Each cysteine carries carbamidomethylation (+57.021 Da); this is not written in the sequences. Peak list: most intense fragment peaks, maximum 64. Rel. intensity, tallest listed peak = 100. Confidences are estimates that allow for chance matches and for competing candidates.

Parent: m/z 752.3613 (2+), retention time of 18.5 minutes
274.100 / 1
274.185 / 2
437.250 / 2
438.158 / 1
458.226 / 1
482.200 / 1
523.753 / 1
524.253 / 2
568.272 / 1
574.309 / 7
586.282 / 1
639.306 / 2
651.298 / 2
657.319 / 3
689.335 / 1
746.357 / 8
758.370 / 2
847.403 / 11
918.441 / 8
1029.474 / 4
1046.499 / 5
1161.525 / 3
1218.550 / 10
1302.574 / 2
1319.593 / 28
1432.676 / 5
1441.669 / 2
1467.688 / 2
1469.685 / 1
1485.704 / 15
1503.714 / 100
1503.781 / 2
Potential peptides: {"ALTGDQATGDHYVR": 0.99}
Molecular formula: C63H98N20O23
Intensity explained: 89%
Bonds covered: 12 of 13
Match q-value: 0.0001
Observed mass: 1502.708 Da
Identified fragments: 274.185 = y(2), 437.250 = y(3), 574.309 = y(4), 689.335 = y(5), 746.357 = y(6), 847.403 = y(7), 918.441 = y(8), 1046.499 = y(9), 523.753 = y(9) 2+, 1161.525 = y(10), 1218.550 = y(11), 1319.593 = y(12), 1432.676 = y(13), 458.226 = b(5), 586.282 = b(6), 657.319 = b(7), 758.370 = b(8), 1029.474 = y(9)-NH3, 1302.574 = y(12)-NH3, 651.298 = y(12)-H2O 2+, 568.272 = b(6)-H2O, 639.306 = b(7)-H2O, 1503.714 = precursor, 524.253 = y(9) 2+ isotope

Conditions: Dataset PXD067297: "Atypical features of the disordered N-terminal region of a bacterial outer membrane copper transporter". Sample organism: Caulobacter vibrioides NA1000. Sample conditions: strain: NA1000; medium: PYE. The digesting enzyme was trypsin. Instrument used: timsTOF Pro.